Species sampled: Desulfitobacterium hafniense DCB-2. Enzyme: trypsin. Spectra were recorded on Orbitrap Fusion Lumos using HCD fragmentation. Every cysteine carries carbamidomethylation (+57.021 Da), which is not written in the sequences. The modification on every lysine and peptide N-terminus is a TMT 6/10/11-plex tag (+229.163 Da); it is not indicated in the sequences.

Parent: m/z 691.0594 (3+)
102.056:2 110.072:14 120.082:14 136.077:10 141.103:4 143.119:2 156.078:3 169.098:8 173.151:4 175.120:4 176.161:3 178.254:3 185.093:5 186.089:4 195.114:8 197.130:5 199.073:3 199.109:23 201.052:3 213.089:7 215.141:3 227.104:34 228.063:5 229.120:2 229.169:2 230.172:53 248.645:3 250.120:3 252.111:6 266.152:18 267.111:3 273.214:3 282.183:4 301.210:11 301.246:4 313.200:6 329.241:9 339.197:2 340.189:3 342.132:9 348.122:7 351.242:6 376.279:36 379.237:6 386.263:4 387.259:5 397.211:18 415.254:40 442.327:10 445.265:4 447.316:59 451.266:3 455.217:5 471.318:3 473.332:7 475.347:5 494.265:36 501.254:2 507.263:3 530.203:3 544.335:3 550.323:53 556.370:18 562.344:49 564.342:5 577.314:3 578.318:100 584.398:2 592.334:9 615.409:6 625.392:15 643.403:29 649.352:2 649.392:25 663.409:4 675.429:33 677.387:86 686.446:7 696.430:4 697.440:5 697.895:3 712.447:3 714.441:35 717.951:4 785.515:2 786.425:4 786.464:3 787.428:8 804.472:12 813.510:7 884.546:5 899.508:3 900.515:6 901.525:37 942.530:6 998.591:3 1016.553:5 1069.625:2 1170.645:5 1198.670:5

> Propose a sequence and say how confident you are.
ANYVPPALDPEIDAK [99%]

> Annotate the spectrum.
y1 (376.28) | y2 (447.32) | y3 (562.34) | y4 (675.43) | y5 (804.47) | y6 (901.53) | y6^2 (451.27) | y7 (1016.55) | y11^2 (697.90) | b1 (301.21) | b2 (415.25) | b3 (578.32) | b4 (677.39) | b7 (942.53) | b9 (1170.65) | y3-18 (544.34) | y5-18 (786.46) | y9-17^2 (592.33) | a1 (273.21) | a2 (387.26) | a3 (550.32) | a4 (649.39) | int PA-28 (141.10) | int PA (169.10) | int DP-28 (185.09) | int PP (195.11) | int VP (197.13) | int PE-28 (199.11) | int DP (213.09) | int PE (227.10) | int LD (229.12) | int PPA (266.15) | int PAL (282.18) | int PEI (340.19) | int DPE (342.13) | int PPAL (379.24) | int PALD (397.21) | int LDPE (455.22) | int PPALD (494.27) | Imm-E (102.06) | Imm-Y (136.08) | intact tag (230.17)